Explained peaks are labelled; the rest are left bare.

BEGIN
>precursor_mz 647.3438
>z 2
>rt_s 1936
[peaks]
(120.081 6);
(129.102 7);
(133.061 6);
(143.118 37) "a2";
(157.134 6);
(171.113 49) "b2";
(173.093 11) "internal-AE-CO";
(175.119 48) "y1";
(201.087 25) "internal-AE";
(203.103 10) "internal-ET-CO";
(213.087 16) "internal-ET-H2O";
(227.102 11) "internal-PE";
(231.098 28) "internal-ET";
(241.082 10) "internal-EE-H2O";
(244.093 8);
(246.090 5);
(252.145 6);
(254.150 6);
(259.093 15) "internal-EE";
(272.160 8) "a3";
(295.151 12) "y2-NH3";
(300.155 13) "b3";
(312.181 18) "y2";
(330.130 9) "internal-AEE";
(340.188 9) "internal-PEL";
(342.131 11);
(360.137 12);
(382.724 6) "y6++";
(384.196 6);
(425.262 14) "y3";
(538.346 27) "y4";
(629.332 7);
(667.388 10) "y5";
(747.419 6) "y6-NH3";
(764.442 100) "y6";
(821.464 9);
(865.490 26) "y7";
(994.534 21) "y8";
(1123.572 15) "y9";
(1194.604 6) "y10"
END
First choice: VAEETPELIHR (secure)
Modified residues: none | Elemental formula: C56H92N16O19 | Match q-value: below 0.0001 | Protein: Succinate--CoA ligase [ADP-forming] subunit beta (sucC, B4ESR1) | Location: 136-146 | Species: Proteus mirabilis

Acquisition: The study's record names Candida albicans and Proteus mirabilis HI4320. The sample: strain: HI4320; medium: KBM cell culture medium; treatment: none (unconditioned medium); time: 5 h. Proteins were cut into peptides with trypsin. Acquisition was done on Q Exactive HF.